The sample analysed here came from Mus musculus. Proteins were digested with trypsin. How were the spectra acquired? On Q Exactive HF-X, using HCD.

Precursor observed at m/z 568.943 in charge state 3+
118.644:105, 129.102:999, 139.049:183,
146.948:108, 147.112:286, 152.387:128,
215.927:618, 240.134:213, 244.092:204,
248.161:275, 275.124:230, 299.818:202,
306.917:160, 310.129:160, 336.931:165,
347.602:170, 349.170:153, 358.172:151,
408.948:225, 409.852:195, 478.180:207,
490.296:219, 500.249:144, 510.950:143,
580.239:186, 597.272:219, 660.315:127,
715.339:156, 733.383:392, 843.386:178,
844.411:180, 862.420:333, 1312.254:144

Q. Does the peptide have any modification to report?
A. No modifications to list.

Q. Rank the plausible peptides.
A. KQENNTQENENKTK
Estimated confidence: 0.99
Competing matches: none close

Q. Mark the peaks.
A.
  147.112 y1
  248.161 y2
  490.296 y4
  733.383 y6
  862.420 y7
  660.315 y11²⁺
  500.249 b4
  715.339 b6
  358.172 b6²⁺
  843.386 b7
  129.102 y1-H2O
  844.411 y7-H2O
  240.134 b2-NH3
  597.272 b5-NH3
  349.170 b6-H2O²⁺
  244.092 int(EN)

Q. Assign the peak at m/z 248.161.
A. m/z 248.161 is assigned as y2, that is, the last 2 residues (TK), charge 1+.

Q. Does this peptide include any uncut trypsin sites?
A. 2, namely after K1 and K12.

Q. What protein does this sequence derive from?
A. AT-rich interactive domain-containing protein 5B (Arid5b, Q8BM75), residues 425 to 438.

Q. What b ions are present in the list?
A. b4, b6 and b7.